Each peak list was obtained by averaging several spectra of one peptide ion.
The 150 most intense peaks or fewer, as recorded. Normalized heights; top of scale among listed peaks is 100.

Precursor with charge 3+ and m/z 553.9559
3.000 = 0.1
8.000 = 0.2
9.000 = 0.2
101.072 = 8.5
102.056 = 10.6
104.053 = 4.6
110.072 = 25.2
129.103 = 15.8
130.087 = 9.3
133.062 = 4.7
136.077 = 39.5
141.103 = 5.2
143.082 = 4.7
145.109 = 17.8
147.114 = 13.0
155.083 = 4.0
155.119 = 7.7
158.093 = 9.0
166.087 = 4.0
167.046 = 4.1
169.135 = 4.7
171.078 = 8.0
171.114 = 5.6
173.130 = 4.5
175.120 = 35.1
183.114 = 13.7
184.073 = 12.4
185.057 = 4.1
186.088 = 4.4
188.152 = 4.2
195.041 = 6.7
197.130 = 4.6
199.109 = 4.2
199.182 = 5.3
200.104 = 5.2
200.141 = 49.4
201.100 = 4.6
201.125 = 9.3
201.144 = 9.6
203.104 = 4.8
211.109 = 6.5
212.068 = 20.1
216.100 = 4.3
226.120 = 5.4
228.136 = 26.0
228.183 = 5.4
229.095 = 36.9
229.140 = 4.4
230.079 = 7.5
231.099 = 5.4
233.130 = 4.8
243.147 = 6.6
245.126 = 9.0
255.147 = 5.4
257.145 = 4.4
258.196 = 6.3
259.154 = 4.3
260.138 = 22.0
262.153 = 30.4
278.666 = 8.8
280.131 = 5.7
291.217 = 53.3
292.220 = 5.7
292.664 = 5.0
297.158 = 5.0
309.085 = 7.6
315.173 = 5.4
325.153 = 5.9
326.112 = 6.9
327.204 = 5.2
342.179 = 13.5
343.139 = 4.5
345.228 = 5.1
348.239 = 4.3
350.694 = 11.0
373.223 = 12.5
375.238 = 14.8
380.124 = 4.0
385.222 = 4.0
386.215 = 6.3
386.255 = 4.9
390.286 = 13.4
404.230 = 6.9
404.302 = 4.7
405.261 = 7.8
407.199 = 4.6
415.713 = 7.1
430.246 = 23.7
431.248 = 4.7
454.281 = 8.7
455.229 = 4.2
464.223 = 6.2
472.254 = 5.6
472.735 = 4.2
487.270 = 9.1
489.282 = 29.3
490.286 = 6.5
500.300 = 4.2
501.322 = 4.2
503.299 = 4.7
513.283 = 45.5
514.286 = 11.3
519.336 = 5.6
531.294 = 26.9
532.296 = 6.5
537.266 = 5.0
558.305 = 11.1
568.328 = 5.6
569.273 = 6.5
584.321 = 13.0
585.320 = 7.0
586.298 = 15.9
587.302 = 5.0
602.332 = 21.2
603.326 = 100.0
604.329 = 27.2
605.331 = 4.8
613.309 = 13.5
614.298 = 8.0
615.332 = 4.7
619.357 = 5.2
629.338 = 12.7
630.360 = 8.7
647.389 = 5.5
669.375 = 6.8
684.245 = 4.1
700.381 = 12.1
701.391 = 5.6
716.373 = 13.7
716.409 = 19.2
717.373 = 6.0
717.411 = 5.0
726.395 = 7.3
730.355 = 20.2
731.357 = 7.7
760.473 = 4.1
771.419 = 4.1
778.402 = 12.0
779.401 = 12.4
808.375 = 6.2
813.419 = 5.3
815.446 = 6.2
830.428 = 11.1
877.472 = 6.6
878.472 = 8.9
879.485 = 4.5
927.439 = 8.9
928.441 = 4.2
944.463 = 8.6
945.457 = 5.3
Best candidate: (+144.10)-DLGTANNNINNISR 99%
Modified residues: an iTRAQ 4-plex tag on the N-terminus
Formula: C64[13C]3H114N23[15N]O25
Calculated monoisotopic mass: 1658.8458 Da
Intensity explained: 40%
Bonds covered: 12 of 13
Order not shown by the fragments: none
Annotation: y1+ +R = 175.120, y2+ +S = 262.153, y3+ +I = 375.238, y4+ +N = 489.282, y5+ +N = 603.326, y6+ +I = 716.409, b1+ +(+144.10)-D = 260.138, b2+ +L = 373.223, b3+ +G = 430.246, b4+ +T = 531.294, b5+ +A = 602.332, b6+ +N = 716.373, b8+ +NN = 944.463, y1-NH3+ = 158.093, y2-NH3+ = 245.126, y4-NH3+ = 472.254, y5-NH3+ = 586.298, b4-H2O+ = 513.283, b5-H2O+ = 584.321, b8-NH3+ = 927.439, a2+ = 345.228, a4+ = 503.299, precursor++ = 830.428, internal NIS-H2O = 297.158, internal NIS = 315.173, internal NNI = 342.179, internal NNN = 343.139, cleaved tag = 145.109, b3+ isotope = 431.248, y4+ isotope = 490.286, b4-H2O+ isotope = 514.286, b4+ isotope = 532.296, b5-H2O+ isotope = 585.320, y5-NH3+ isotope = 587.302, y5+ isotope = 604.329, y5+ 2nd isotope = 605.331, b6+ isotope = 717.373, y6+ isotope = 717.411, b8-NH3+ isotope = 928.441, b8+ isotope = 945.457

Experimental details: The biological material was derived from Plasmodium falciparum. These are HCD spectra.